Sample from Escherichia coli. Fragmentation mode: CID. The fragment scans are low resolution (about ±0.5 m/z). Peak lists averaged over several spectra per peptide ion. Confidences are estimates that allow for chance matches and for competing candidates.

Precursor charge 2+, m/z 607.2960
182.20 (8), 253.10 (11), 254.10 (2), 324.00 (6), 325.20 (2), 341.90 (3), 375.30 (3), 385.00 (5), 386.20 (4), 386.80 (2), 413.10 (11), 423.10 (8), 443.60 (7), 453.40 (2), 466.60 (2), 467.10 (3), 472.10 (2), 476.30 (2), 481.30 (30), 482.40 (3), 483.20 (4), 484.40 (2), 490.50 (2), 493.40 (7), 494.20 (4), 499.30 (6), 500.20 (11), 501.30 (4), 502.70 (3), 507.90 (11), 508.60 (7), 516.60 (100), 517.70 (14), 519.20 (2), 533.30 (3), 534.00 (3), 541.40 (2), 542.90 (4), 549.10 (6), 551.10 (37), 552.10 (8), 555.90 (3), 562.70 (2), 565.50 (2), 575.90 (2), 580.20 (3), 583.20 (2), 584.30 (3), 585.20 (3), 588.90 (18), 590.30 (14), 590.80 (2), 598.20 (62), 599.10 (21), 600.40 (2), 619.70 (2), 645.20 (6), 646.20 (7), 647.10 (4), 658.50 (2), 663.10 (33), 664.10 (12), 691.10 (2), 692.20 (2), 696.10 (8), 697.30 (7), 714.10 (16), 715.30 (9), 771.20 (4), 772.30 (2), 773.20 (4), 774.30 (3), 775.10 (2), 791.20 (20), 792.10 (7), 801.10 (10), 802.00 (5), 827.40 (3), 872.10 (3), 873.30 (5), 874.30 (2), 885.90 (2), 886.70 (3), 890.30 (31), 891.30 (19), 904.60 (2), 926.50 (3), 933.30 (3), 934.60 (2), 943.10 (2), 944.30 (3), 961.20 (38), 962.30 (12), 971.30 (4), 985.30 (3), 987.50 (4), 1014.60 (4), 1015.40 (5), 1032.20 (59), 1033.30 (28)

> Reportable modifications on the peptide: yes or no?
No reportable modification.

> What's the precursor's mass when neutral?
1212.577 Da [(m/z − 1.00728) × 2].

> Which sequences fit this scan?
- VQNASYQVAAY, near certain, 99%

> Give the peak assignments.
253.10 [y2], 341.90 [b3], 385.00 [a4], 413.10 [b4], 423.10 [y4], 500.20 [b5], 501.30 [b5 iso1], 551.10 [y5], 552.10 [y5 iso1], 598.20 [prec-H2O++], 645.20 [b6-H2O], 646.20 [b6-NH3], 663.10 [b6], 664.10 [b6 iso1], 714.10 [y6], 773.20 [b7-H2O], 791.20 [b7], 792.10 [b7 iso1], 801.10 [y7], 802.00 [y7 iso1], 873.30 [b8-NH3], 874.30 [b8-NH3 iso1], 890.30 [b8], 891.30 [b8 iso1], 944.30 [b9-NH3], 961.20 [b9], 962.30 [b9 iso1], 1015.40 [b10-NH3], 1032.20 [b10], 1033.30 [b10 iso1]

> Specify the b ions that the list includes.
b3, b4, b5, b6, b7, b8, b9 and b10.